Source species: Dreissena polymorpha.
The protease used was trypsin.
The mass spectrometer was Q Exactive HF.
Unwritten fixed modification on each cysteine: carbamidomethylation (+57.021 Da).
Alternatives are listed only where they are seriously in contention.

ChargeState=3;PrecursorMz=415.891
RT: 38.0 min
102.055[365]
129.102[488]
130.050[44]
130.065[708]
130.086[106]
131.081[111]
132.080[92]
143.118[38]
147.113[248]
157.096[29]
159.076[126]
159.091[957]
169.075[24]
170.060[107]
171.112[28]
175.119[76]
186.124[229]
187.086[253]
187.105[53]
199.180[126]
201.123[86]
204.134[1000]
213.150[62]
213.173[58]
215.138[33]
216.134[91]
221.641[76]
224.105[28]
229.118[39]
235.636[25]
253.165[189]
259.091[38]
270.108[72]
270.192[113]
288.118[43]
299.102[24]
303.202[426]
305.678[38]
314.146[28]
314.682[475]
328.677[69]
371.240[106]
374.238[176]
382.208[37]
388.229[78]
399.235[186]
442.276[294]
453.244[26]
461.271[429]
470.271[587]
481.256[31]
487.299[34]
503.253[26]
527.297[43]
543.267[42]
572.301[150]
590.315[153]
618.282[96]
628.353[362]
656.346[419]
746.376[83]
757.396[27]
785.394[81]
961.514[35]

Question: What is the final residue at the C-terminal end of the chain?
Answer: Lysine (K).

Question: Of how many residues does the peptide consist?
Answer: Its length is 11 residues.

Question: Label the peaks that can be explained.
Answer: 147.113: y1 +K; 204.134: y2 +G; 303.202: y3 +V; 374.238: y4 +A; 461.271: y5 +S; 590.315: y6 +E; 270.192: b2 +IR; 399.235: b3 +E; 470.271: b4 +A; 235.636: b4^2+; 656.346: b5 +W; 328.677: b5^2+; 785.394: b6 +E; 129.102: y1-18; 130.086: y1-17; 186.124: y2-18; 187.105: y2-17; 572.301: y6-18; 253.165: b2-17; 382.208: b3-17; 453.244: b4-17; 371.240: a3; 442.276: a4; 628.353: a5; 757.396: a6; 131.081: int. SA-28; 143.118: int. AV-28; 157.096: int. VG; 159.076: int. SA; 171.112: int. AV; 270.108: int. ESA-18; 288.118: int. ESA; 543.267: int. REAW; 102.055: E immonium; 159.091: W immonium

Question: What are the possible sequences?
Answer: IREAWESAVGK
Reliability: 99%

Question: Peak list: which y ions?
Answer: y1, y2, y3, y4, y5 and y6.

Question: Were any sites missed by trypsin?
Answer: Yes, 1: after R2.

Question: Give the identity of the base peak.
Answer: m/z 204.134, ion y2, the last 2 residues (GK), charge 1+.